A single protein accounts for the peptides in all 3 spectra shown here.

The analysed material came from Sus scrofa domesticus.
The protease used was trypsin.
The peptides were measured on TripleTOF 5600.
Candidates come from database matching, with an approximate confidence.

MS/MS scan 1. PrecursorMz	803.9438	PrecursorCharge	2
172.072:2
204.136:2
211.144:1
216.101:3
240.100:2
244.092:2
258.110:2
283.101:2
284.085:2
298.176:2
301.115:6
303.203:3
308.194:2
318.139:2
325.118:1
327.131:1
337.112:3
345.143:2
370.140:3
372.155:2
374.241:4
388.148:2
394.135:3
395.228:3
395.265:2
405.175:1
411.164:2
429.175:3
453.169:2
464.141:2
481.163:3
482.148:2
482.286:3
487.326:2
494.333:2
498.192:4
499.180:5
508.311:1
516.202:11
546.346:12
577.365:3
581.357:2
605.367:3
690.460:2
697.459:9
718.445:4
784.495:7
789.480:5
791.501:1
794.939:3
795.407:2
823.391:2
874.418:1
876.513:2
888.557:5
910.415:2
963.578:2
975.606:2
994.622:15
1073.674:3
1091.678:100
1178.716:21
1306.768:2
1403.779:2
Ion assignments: 172.072 b2; 204.136 y2; 211.144 int(PL); 240.100 int(EQ-H2O); 244.092 int(NE); 258.110 int(EQ); 283.101 b3-H2O; 284.085 b3-NH3; 298.176 int(PLS); 301.115 b3; 303.203 y3; 327.131 int(EQS-H2O); 345.143 int(EQS); 372.155 int(NEQ); 374.241 y4; 395.228 int(SPPL); 395.265 int(PILA); 411.164 b4-H2O; 429.175 b4; 487.326 y5; 494.333 int(PILAV); 498.192 b5-H2O; 499.180 b5-NH3; 508.311 int(PLSPI); 516.202 b5; 546.346 y11 2+; 581.357 y12-NH3 2+; 605.367 int(PPLSPI); 697.459 y7; 784.495 y8; 794.939 precursor-H2O 2+; 823.391 b8; 910.415 b9; 994.622 y10; 1073.674 y11-H2O; 1091.678 y11; 1178.716 y12; 1306.768 y13; 1403.779 b14
Top hit: GNEQSPPLSPILAVGK (firm)

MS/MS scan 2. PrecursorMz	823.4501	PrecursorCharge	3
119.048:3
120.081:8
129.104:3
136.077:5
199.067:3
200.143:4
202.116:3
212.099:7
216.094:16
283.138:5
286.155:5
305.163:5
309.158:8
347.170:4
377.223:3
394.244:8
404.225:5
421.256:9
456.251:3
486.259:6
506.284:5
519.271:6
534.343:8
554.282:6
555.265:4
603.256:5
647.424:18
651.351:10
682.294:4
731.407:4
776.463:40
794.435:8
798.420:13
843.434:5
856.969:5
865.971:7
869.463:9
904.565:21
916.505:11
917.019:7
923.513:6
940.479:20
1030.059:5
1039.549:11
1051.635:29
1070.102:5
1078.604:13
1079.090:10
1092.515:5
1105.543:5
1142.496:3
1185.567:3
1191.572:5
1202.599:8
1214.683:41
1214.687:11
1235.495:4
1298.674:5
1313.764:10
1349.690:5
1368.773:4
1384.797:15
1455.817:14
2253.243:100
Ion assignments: 120.081 immonium F; 136.077 immonium Y; 216.094 b2; 305.163 y2-NH3; 309.158 int(NPP); 347.170 int(QFA); 404.225 y3-NH3; 421.256 y3; 534.343 y4; 647.424 y5; 776.463 y6; 856.969 y14-H2O 2+; 865.971 y14 2+; 904.565 y7; 916.505 y15 2+; 1030.059 y17 2+; 1051.635 y8; 1070.102 y18-NH3 2+; 1078.604 y18 2+; 1214.687 y9; 1313.764 y10; 1384.797 y11; 1455.817 y12; 2253.243 y19
Top hit: TNPPNITQFAAVYFKELIVFR (firm)

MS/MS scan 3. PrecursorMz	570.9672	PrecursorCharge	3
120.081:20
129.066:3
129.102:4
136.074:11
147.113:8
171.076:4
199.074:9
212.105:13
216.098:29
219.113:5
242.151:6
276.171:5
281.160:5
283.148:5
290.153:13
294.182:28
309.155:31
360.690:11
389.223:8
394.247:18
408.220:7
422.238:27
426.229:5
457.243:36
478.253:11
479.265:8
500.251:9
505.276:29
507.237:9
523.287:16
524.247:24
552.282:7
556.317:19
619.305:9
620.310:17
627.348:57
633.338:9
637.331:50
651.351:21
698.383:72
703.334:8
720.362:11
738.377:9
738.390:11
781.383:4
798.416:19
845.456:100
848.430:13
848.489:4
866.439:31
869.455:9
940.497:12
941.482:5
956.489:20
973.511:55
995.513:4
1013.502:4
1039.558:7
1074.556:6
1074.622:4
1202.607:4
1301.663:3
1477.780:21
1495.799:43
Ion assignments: 120.081 immonium F; 129.102 y1-H2O; 136.074 immonium Y; 147.113 y1; 199.074 b2-NH3; 212.105 int(NP); 216.098 b2; 219.113 int(FA); 242.151 int(AAV); 276.171 y2-H2O; 294.182 y2; 309.155 int(NPP); 422.238 int(PPNI); 457.243 y3; 523.287 int(PPNIT); 524.247 b5; 556.317 y4; 620.310 b6-NH3; 627.348 y5; 637.331 b6; 651.351 y11 2+; 698.383 y6; 720.362 b7-H2O; 738.377 b7; 845.456 y7; 848.430 b8-H2O; 866.439 b8; 956.489 y8-NH3; 973.511 y8; 995.513 b9-H2O; 1013.502 b9; 1074.556 y9; 1477.780 y13-H2O; 1495.799 y13
Top hit: TNPPNITQFAAVYFK (firm)

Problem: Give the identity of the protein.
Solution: Calcium-binding tyrosine phosphorylation-regulated protein (CABYR, A0A5G2R5J1).

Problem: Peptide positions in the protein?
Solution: TNPPNITQFAAVYFK (28-42), TNPPNITQFAAVYFKELIVFR (28-48), GNEQSPPLSPILAVGK (332-347).

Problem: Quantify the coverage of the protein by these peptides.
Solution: The coverage comes to 37 of 490 residues, or 8%.